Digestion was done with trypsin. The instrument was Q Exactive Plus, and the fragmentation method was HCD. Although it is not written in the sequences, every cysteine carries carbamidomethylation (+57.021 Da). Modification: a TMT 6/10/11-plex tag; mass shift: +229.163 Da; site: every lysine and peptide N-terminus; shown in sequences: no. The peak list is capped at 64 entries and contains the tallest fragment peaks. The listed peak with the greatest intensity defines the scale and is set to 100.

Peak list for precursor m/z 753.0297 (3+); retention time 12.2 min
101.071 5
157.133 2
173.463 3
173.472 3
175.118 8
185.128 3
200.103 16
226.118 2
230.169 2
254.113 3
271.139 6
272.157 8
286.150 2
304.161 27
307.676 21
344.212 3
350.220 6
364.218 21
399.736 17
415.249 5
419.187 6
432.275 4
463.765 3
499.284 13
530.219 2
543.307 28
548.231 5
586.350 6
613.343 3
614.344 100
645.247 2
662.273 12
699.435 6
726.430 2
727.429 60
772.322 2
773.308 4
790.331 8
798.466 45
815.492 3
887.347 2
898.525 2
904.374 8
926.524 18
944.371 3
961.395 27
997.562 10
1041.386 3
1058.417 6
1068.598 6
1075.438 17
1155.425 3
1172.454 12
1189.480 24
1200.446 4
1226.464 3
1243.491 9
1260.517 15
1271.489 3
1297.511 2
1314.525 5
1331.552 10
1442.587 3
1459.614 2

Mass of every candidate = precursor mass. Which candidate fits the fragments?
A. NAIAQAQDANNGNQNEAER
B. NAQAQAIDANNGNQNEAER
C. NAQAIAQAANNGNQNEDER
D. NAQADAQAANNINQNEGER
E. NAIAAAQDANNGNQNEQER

Best fit: C

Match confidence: 99%
Peak labels: 614.34: b_4+, 727.43: b_5+, 798.47: b_6+, 543.31: b_3+, 961.40: y_8+, 304.16: y_2+, 1189.48: y_10+, 926.52: b_7+, 1075.44: y_9+, 200.10: internal AQ, 1260.52: y_11+, 662.27: y_5+, 1172.45: y_10-NH3+, 1331.55: y_12+, 997.56: b_8+, 1243.49: y_11-NH3+, 904.37: y_7+, 790.33: y_6+, 175.12: y_1+, 699.44: a_5+, 271.14: internal AQA, 586.35: a_4+, 419.19: y_3+, 1068.60: b_9+, 1058.42: y_9-NH3+, 548.23: y_4+, 1314.53: y_12-NH3+, 101.07: immonium Q, 415.25: b_2+, 773.31: y_6-NH3+, 944.37: y_8-NH3+, 344.21: b_1+, 1442.59: y_13-NH3+, 185.13: internal AI, 772.32: y_6-H2O+, 230.17: whole tag, 887.35: y_7-NH3+, 530.22: y_4-H2O+, 898.53: a_7+, 1459.61: y_13+, 286.15: y_2-H2O+, 645.25: y_5-NH3+, 157.13: internal AI-CO